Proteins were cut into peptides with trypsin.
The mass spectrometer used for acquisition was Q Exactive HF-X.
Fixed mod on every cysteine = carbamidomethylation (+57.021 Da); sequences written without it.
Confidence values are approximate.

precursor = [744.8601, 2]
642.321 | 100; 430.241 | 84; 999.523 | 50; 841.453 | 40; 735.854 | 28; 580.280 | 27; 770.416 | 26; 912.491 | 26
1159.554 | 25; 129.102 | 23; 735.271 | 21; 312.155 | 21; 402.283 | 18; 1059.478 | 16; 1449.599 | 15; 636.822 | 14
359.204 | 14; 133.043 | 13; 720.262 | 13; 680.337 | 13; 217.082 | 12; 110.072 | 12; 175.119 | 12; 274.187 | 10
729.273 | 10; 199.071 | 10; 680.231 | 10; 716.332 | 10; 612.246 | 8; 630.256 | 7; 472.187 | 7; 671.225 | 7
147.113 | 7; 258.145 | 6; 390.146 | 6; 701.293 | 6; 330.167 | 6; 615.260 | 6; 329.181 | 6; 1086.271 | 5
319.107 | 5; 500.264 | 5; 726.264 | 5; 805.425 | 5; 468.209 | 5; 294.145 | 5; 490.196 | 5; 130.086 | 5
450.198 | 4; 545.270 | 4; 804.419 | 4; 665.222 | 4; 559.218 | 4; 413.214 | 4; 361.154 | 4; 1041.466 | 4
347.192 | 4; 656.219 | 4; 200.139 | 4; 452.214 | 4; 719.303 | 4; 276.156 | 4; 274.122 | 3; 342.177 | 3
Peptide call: ESLCSAAKPDAPSR
Confidence: 0.99
Molecular formula: C60H101N19O23S; Precursor error: +1.2 ppm; Backbone bonds with an ion: 12 of 13; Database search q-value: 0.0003
Interpreted peaks:
642.321 | 100 "y6"; 430.241 | 84 "y4"; 999.523 | 50 "y10"; 841.453 | 40 "y8"; 735.854 | 28 "precursor-H2O 2+"; 580.280 | 27 "y11 2+"; 770.416 | 26 "y7"; 912.491 | 26 "y9"
1159.554 | 25 "y11"; 129.102 | 23 "?"; 735.271 | 21 "?"; 312.155 | 21 "b3-H2O"; 402.283 | 18 "?"; 1059.478 | 16 "b10"; 1449.599 | 15 "?"; 636.822 | 14 "y12 2+"
359.204 | 14 "y3"; 133.043 | 13 "imm C(cam)"; 720.262 | 13 "?"; 680.337 | 13 "y13 2+"; 217.082 | 12 "b2"; 110.072 | 12 "?"; 175.119 | 12 "y1"; 274.187 | 10 "?"
729.273 | 10 "?"; 199.071 | 10 "b2-H2O"; 680.231 | 10 "?"; 716.332 | 10 "?"; 612.246 | 8 "?"; 630.256 | 7 "b6-H2O"; 472.187 | 7 "b4-H2O"; 671.225 | 7 "?"
147.113 | 7 "?"; 258.145 | 6 "?"; 390.146 | 6 "int(CSAA)"; 701.293 | 6 "b7-H2O"; 330.167 | 6 "b3"; 615.260 | 6 "?"; 329.181 | 6 "?"; 1086.271 | 5 "?"
319.107 | 5 "int(CSA)"; 500.264 | 5 "y10 2+"; 726.264 | 5 "?"; 805.425 | 5 "?"; 468.209 | 5 "int(PDAPS)"; 294.145 | 5 "?"; 490.196 | 5 "b4"; 130.086 | 5 "?"
450.198 | 4 "?"; 545.270 | 4 "y5"; 804.419 | 4 "?"; 665.222 | 4 "?"; 559.218 | 4 "b5-H2O"; 413.214 | 4 "y4-NH3"; 361.154 | 4 "int(SLC)"; 1041.466 | 4 "b10-H2O"
347.192 | 4 "?"; 656.219 | 4 "?"; 200.139 | 4 "int(AK)"; 452.214 | 4 "?"; 719.303 | 4 "b7"; 276.156 | 4 "?"; 274.122 | 3 "int(LC)"; 342.177 | 3 "y3-NH3"